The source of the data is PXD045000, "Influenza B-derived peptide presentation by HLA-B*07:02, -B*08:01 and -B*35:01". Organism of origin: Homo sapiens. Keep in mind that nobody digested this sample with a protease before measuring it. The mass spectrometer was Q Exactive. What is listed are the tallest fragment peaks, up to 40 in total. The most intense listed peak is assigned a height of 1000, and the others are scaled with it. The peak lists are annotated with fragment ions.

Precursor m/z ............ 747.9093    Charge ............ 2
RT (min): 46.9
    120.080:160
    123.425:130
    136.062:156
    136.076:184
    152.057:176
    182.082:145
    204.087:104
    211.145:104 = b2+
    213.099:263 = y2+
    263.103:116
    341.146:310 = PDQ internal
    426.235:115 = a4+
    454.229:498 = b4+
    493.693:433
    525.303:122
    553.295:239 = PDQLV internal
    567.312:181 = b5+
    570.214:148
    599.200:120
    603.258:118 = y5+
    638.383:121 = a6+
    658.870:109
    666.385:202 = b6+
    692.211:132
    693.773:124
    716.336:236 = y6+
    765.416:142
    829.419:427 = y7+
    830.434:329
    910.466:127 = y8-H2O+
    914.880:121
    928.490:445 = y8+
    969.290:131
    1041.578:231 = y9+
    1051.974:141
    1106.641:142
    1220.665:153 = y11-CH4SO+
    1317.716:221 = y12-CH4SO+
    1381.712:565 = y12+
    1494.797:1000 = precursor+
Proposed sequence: IPDQLVILDM(ox)KHG (prob. 0.99)
Mods: oxidation on M10 | Chemical formula: C66H111N17O20S | Intensity explained: 62% | Bond coverage: 8 of 12 | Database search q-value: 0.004 | Protein match: Transmembrane emp24 domain-containing protein 10 (TMED10, P49755) | Position in protein: 117-129 | Protein's organism: Homo sapiens | Precursor neutral mass: 1493.804 Da